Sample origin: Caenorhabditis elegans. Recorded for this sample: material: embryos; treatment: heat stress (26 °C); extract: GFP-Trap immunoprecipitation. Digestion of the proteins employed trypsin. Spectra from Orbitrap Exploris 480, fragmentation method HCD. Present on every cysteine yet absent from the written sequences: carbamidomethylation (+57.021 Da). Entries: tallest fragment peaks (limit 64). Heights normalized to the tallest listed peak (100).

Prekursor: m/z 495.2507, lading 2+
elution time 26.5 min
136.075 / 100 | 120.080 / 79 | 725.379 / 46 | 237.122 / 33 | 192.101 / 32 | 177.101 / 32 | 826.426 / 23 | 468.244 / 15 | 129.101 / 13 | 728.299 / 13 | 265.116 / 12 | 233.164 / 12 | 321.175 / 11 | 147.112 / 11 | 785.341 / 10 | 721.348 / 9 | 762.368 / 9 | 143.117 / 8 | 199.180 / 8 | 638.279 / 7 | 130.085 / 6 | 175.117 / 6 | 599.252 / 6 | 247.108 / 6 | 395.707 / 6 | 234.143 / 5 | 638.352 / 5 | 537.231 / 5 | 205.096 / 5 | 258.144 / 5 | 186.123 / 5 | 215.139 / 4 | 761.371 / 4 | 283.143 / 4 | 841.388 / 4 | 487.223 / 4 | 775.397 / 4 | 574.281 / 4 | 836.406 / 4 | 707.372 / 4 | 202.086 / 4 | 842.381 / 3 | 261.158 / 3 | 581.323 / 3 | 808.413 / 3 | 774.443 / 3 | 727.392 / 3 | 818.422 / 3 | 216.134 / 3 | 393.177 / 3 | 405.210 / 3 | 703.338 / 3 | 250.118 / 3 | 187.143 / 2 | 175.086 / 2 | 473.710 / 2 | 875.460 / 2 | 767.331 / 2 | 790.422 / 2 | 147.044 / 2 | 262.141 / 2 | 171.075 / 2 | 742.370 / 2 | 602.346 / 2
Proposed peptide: YTSGIFSSK (prob. 99%)
Calculated mass: 988.4866 Da
Precursor mass error: +0.3 ppm
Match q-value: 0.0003
Protein's organism: Caenorhabditis elegans
Neutral mass: 988.487 Da
Matched peaks: imm F = 120.080, y1-H2O = 129.101, y1-NH3 = 130.085, imm Y = 136.075, y1 = 147.112, y2-H2O = 216.134, internal-IF-CO = 233.164, y2 = 234.143, a2 = 237.122, b2-H2O = 247.108, internal-SGI = 258.144, internal-IF = 261.158, b2 = 265.116, y3 = 321.175, internal-SGIF = 405.210, y4 = 468.244, y5 = 581.323, y6 = 638.352, y7-H2O = 707.372, y7 = 725.379, y8-H2O = 808.413, y8 = 826.426